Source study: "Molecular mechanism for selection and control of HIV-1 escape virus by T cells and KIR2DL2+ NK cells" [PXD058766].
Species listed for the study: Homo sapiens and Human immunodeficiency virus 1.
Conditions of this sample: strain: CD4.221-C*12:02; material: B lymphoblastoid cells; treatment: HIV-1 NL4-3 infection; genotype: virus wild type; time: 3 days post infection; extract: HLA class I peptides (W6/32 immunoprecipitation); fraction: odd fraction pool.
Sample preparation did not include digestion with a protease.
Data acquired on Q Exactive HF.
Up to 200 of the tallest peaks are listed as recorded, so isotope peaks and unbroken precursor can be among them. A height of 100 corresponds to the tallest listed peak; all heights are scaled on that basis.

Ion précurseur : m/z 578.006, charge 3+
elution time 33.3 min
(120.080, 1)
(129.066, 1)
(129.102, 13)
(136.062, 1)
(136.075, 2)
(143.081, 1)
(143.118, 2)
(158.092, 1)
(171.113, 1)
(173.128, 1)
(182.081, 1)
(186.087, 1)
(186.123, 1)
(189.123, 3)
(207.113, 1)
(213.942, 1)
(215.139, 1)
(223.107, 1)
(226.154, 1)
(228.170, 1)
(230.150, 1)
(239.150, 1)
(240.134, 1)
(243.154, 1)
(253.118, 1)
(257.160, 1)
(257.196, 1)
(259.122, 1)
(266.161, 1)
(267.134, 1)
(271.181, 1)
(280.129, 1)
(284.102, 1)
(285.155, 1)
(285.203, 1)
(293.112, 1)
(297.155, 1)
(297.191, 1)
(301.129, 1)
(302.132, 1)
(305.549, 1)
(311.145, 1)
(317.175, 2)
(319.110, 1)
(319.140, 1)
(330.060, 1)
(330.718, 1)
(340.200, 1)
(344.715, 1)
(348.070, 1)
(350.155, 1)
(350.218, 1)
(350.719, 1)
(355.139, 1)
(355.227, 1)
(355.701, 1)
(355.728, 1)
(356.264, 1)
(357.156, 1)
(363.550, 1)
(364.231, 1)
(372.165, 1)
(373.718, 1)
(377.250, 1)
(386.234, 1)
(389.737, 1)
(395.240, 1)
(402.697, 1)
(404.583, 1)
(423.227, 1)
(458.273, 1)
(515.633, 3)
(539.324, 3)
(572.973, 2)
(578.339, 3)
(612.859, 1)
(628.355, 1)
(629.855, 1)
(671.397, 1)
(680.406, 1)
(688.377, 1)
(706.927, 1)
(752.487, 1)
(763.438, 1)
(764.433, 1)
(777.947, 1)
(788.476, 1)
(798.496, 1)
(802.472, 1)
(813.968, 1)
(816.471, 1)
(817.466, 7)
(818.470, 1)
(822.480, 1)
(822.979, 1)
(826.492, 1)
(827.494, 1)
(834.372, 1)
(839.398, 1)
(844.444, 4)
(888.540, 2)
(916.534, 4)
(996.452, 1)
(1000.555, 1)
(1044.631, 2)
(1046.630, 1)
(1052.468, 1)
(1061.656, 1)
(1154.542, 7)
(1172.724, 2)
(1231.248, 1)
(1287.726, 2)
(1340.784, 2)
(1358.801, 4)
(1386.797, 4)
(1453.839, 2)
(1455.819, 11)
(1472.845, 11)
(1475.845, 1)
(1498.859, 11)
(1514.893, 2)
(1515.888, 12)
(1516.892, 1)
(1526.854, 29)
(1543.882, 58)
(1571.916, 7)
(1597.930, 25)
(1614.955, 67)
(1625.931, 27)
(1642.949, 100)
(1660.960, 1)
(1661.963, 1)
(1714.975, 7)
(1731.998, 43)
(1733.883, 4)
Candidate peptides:
1) AGKKRFEVKKWNAVA - very high, 99%
Mods: none; Chemical formula: C80H130N24O19; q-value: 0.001; Protein's organism: Homo sapiens; Precursor neutral mass: 1730.996 Da; Order taken from the database: K4-R5
Identified fragments: b3-H2O++ at 120.080, b2 at 129.066, NA-CO internal at 158.092, y2-H2O at 171.113, NA internal at 186.087, GK internal at 186.123, y2 at 189.123, VK internal at 228.170, b3-H2O at 239.150, b3-NH3 at 240.134, b3 at 257.160, KK internal at 257.196, b5++ at 271.181, NAV internal at 285.155, KR internal at 285.203, WN internal at 301.129, WN internal 13C at 302.132, b6++ at 344.715, VKK internal at 356.264, WNA internal at 372.165, y8++ at 458.273, b6-NH3 at 671.397, y6 at 688.377, b13-H2O++ at 763.438, y13++ at 802.472, y7 at 816.471, b7 at 817.466, b7 13C at 818.470, a8 at 888.540, b8 at 916.534, b9 at 1044.631, b10 at 1172.724, b11-H2O at 1340.784, b11 at 1358.801, b12-NH3 at 1455.819, b12 at 1472.845, y12 at 1475.845, a13 at 1515.888, a13 13C at 1516.892, b13-NH3 at 1526.854, b13 at 1543.882, a14 at 1614.955, b14-NH3 at 1625.931, b14 at 1642.949, y14 at 1660.960, y14 13C at 1661.963, precursor at 1731.998